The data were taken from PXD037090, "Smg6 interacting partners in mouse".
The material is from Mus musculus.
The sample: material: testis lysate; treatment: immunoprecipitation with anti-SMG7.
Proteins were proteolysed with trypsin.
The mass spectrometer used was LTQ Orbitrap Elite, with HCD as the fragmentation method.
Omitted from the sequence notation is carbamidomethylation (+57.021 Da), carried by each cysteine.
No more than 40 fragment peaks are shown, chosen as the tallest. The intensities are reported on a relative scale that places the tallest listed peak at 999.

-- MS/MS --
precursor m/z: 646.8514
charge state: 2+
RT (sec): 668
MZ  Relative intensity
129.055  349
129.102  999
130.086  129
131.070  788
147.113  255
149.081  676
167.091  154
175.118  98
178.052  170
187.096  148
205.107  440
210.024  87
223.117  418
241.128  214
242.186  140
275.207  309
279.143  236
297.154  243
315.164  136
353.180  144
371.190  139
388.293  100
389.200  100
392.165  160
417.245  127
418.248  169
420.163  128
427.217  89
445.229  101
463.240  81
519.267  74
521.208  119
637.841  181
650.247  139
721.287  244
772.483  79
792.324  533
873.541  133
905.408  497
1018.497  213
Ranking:
#1 [-17.0265]-QGNHTEAALLKK - almost certain, 99%
Molecular formula: C56H93N17O18; Calculated monoisotopic mass: 1291.6884 Da; Precursor error: -0.2 ppm; Matched intensity: 44%; Precursor neutral mass: 1291.688 Da; Stretches of unproven order: Q1-H4
Peak identities:
ion	m/z
y1-H2O+	129.10
y1-NH3+	130.09
y1+	147.11
y2+	275.21
y3+	388.29
a4+	392.17
b4+	420.16
b5+	521.21
parent-H2O++	637.84
b6+	650.25
b7+	721.29
y7+	772.48
b8+	792.32
y8+	873.54
b9+	905.41
b10+	1018.50